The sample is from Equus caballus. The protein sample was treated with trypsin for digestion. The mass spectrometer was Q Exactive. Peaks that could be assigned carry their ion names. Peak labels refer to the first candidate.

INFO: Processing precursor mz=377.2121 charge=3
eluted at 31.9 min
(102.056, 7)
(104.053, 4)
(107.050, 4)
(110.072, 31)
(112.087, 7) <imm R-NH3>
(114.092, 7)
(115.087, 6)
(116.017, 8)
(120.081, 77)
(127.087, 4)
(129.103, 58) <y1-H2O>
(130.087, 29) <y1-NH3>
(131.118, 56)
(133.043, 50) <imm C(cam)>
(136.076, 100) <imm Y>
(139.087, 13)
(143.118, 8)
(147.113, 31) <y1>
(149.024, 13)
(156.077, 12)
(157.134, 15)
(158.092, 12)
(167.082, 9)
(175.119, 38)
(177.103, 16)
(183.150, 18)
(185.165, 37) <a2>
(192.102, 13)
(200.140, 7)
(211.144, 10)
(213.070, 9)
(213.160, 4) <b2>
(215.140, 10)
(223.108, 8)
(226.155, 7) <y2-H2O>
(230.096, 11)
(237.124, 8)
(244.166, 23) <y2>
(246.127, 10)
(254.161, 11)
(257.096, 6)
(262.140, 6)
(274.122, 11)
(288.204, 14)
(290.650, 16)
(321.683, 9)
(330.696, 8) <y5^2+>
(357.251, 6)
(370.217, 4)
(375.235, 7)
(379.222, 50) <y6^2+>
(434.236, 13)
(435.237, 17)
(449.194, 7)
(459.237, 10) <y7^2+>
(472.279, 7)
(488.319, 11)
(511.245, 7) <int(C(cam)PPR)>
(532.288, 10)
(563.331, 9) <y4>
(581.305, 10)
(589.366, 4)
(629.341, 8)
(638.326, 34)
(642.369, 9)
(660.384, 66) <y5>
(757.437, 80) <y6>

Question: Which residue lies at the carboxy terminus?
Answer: Lysine (K).

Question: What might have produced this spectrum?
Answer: VLC(cam)PPRYPK
Match confidence: 0.99

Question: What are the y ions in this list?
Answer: y1, y2, y4, y5, y6 and y7.

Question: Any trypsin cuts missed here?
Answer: The count is 1, after R6.